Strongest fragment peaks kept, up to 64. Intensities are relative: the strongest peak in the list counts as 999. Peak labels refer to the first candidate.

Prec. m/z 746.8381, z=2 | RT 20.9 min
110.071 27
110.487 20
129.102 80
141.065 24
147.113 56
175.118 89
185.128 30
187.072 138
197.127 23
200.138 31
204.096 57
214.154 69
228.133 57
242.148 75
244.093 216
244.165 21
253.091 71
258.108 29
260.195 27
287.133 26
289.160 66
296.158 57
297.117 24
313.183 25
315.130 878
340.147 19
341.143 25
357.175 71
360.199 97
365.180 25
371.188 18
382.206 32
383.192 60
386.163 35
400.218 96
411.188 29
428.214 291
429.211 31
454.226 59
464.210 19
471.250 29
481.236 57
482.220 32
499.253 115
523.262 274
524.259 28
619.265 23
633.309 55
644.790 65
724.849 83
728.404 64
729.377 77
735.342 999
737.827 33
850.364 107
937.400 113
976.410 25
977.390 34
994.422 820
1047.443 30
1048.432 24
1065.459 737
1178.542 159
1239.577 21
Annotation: 175.118 = y1, 289.160 = y2, 360.199 = y3, 523.262 = y4, 735.342 = y6, 850.364 = y7, 937.400 = y8, 994.422 = y9, 1065.459 = y10, 1178.542 = y11, 187.072 = b2, 315.130 = b3, 428.214 = b4, 499.253 = b5, 976.410 = y9-H2O, 977.390 = y9-NH3, 1047.443 = y10-H2O, 1048.432 = y10-NH3, 297.117 = b3-H2O, 411.188 = b4-NH3, 481.236 = b5-H2O, 482.220 = b5-NH3, 287.133 = a3, 400.218 = a4, 737.827 = p-H2O^2+, 185.128 = int. LA, 214.154 = int. QL-CO, 242.148 = int. QL, 244.093 = int. DQ, 357.175 = int. DQL
Top candidate: ADQLAGSDPDYANR (0.99)
Molecular formula: C61H93N19O25
Theoretical neutral mass: 1491.6590 Da
Explained intensity: 81%
Bond coverage: 11 of 13
Protein: Catalase (PSYICH_LOCUS2330, A0A9P0CCJ7)
Observed mass: 1491.662 Da
Order taken from the database: A1-D2, P9-D10

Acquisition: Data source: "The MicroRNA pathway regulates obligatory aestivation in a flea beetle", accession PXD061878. The sample was prepared from Psylliodes chrysocephalus. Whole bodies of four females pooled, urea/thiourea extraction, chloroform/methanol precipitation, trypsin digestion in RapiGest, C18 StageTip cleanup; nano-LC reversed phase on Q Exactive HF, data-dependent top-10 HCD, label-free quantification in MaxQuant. The sample: material: whole body, adult females (pool of 4). Proteins were digested with trypsin. Fragmented using HCD.